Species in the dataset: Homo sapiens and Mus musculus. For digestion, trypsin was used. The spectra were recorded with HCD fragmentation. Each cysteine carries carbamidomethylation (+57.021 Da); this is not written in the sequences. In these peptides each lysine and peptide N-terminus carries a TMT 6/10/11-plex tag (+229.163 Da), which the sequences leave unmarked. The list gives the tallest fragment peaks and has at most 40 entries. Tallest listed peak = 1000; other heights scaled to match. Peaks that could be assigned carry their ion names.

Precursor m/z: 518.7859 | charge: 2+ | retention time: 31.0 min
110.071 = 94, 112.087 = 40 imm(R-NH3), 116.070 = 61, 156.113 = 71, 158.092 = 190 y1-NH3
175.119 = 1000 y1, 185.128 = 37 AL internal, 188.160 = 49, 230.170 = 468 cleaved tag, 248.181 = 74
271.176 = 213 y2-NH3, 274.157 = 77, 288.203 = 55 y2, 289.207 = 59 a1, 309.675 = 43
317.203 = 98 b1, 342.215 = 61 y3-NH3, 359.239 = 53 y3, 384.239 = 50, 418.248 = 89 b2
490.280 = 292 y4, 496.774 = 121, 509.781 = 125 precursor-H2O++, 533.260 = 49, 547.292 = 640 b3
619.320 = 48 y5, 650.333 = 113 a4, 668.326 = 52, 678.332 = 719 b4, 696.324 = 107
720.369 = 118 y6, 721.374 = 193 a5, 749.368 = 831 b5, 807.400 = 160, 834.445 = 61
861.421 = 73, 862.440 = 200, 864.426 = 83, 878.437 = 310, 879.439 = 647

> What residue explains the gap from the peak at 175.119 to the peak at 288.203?
Here the gap is 113.084, a match for leucine or isoleucine (L/I) with its residue mass of 113.084.

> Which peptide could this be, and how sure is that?
STEMALR 99%

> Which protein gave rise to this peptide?
Nipped-B-like protein (NIPBL, Q6KC79, Homo sapiens), residues 1600 to 1606 (shared; other genes: 1).

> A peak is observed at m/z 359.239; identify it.
Identity of m/z 359.239: y3 - the last 3 residues (ALR), charge 1+.

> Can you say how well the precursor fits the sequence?
A theoretical m/z of 518.7866 puts the error at -1.3 ppm.